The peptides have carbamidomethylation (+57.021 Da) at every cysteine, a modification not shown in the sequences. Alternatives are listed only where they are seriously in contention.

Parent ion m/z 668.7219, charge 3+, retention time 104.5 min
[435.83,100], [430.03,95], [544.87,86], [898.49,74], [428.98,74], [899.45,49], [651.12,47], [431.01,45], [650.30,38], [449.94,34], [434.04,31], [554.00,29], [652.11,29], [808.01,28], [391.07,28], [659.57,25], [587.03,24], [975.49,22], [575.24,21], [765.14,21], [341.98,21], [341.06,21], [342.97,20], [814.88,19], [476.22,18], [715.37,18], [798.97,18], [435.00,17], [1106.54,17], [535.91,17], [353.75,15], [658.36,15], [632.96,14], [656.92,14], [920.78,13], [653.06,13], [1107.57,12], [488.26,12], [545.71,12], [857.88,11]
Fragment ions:
476.22 → y4
575.24 → y5 +V
898.49 → y8 +PLL
449.94 → y8++
1106.54 → b9
554.00 → b9++
715.37 → b12++ +PLL
765.14 → b13++ +V
814.88 → b14++ +V
975.49 → b8-H2O
488.26 → b8-H2O++
544.87 → b9-H2O++
899.45 → y8 13C
1107.57 → b9 13C
First choice: QFLNILYTIPLLVVDSR [high]
Modified residues: none; Formula: C95H154N22O25; Calculated monoisotopic mass: 2003.1455 Da; Matched intensity: 36%; Observed mass: 2003.144 Da

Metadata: The enzyme used for digestion was trypsin. How were the ions fragmented? By CID. Low-resolution MS/MS; allow 0.5 m/z on fragment masses.